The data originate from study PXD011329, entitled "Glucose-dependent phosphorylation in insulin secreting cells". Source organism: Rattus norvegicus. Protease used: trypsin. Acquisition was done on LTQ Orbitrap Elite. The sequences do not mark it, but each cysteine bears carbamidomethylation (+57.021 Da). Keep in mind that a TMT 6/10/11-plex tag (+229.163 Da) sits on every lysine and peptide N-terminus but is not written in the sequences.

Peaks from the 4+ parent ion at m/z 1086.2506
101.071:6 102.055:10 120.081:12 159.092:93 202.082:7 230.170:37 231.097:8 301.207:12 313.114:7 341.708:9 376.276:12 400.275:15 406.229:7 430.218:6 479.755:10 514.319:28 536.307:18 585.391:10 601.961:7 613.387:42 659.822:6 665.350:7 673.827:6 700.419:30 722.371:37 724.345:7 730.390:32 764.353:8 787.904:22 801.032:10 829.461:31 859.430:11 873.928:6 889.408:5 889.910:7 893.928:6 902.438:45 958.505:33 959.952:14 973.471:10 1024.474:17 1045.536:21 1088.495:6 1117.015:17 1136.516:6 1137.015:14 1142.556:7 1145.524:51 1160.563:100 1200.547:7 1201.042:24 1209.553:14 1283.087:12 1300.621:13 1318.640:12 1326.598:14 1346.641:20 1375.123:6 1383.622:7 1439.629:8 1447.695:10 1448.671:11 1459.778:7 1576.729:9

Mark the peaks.
mz,ion
376.276,y1
536.307,y2
665.350,y3
722.371,y4
859.430,y5
430.218,y5++
973.471,y6
1459.778,y8
730.390,y8++
787.904,y9++
873.928,y11++
902.438,y12++
601.961,y12+++
959.952,y13++
1024.474,y14++
1088.495,y15++
1117.015,y16++
1145.524,y17++
1209.553,y18++
1283.087,y19++
1326.598,y20++
1383.622,y21++
301.207,b1
400.275,b2
514.319,b3
613.387,b4
700.419,b5
829.461,b6
958.505,b7
1045.536,b8
1160.563,b9
1346.641,b10
1447.695,b11
1576.729,b12
893.928,y12-NH3++
1136.516,y17-H2O++
1137.015,y17-NH3++
1200.547,y18-H2O++
1201.042,y18-NH3++
1375.123,y21-NH3++
1439.629,y22-NH3++
1142.556,b9-H2O
585.391,a4
1318.640,a10
202.082,NS internal
231.097,TE internal
101.071,imm(Q)
102.055,imm(E)
120.081,imm(F)
159.092,imm(W)
230.170,tag ion

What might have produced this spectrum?
1) AVNVSEESDWTENSFQGGQEDGGDDKENHGECK | 99%

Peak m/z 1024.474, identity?
The identity of the m/z 1024.474 peak is y14++: the last 14 residues (EDGGDDKENHGECK), charge 2+.

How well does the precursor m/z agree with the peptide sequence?
Error in ppm: +2.9 (calculated m/z 1086.2475).

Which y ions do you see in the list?
y1, y2, y3, y4, y5, y6, y8, y9, y11, y12, y13, y14, y15, y16, y17, y18, y19, y20 and y21.